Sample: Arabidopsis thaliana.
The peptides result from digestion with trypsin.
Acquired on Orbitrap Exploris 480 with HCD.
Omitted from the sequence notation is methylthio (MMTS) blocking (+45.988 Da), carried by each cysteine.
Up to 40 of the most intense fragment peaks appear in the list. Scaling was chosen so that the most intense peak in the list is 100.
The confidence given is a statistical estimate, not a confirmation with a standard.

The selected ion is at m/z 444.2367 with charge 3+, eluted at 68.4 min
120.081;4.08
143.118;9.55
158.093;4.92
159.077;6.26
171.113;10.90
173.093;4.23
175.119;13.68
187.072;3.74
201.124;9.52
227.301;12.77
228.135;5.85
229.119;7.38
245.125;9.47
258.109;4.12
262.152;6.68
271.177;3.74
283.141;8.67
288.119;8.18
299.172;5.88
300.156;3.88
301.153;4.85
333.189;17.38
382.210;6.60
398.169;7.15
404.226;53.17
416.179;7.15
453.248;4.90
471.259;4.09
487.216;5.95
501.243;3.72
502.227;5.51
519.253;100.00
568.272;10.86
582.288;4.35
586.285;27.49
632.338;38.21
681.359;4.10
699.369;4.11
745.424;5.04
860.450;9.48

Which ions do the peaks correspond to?
175.12 y1 +R; 262.15 y2 +S; 333.19 y3 +A; 404.23 y4 +A; 519.25 y5 +D; 632.34 y6 +L; 745.42 y7 +I; 860.45 y8 +D; 171.11 b2 +VA; 228.14 b3 +G; 299.17 b4 +A; 471.26 b6 +TA; 586.29 b7 +D; 699.37 b8 +I; 158.09 y1-NH3; 245.13 y2-NH3; 501.24 y5-H2O; 502.23 y5-NH3; 382.21 b5-H2O; 453.25 b6-H2O; 568.27 b7-H2O; 681.36 b8-H2O; 143.12 a2; 271.18 a4; 159.08 internal AS; 173.09 internal AT; 187.07 internal AD; 201.12 internal DI-CO; 229.12 internal DI; 258.11 internal DAA; 288.12 internal TAD; 300.16 internal ADI; 301.15 internal AGAT

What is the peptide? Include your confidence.
VAGATADILDAASR
Confidence in the match: firm, 99%
Close rivals: none

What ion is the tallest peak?
The identity of the m/z 519.253 peak is y5: the last 5 residues (DAASR), charge 1+.

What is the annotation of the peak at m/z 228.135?
It is b3 at m/z 228.135: the first 3 residues (VAG), charge 1+.

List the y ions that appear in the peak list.
y1, y2, y3, y4, y5, y6, y7 and y8.